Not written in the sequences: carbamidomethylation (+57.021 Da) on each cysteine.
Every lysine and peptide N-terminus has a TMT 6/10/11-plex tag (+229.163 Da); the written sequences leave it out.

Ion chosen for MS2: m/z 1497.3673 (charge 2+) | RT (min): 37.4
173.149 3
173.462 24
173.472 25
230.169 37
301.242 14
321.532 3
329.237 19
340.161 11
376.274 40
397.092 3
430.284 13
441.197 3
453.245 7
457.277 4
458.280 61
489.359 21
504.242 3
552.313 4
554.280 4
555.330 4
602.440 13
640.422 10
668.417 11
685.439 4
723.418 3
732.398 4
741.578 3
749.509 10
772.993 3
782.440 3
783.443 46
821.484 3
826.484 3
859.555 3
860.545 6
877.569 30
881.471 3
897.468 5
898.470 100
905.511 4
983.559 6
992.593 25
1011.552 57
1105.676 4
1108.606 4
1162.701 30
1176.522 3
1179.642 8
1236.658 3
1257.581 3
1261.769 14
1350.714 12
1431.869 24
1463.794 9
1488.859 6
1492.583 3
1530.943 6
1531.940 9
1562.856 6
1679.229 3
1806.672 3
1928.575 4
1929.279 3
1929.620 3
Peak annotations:
376.274	y1
489.359	y2
602.440	y3
749.509	y4
877.569	y5
992.593	y6
1105.676	y7
1162.701	y8
1261.769	y9
1431.869	y11
1530.943	y12
329.237	b1
458.280	b2
555.330	b3
668.417	b4
783.443	b5
898.470	b6
1011.552	b7
1108.606	b8
1179.642	b9
1236.658	b10
1350.714	b11
1463.794	b12
1562.856	b13
860.545	y5-NH3
301.242	a1
430.284	a2
640.422	a4
983.559	a7
1488.859	precursor-NH3++
340.161	internal-PAGN
441.197	internal-PIDD
453.245	internal-PAGNI
504.242	internal-IDQF
552.313	internal-PAGNIV
554.280	internal-PIDDL
230.169	whole tag
1531.940	y12 13C
Peptide call: VEPIDDLPAGNIVGLVGIDQFLLK (99%)
Elemental formula: C133[13C]8H231N29[15N]2O39 | Monoisotopic mass: 2992.7255 Da | Mass error: -1.8 ppm | Explained intensity: 84% | Backbone bonds with an ion: 22 of 23 | Species: Chaetomium thermophilum | Residues whose order the peaks leave open: G14-L15

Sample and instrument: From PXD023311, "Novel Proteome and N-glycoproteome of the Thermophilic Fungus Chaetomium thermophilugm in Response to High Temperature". Derived from Thermochaetoides thermophila. Digested with trypsin. Fragmentation was carried out by HCD, with Q Exactive Plus as the instrument.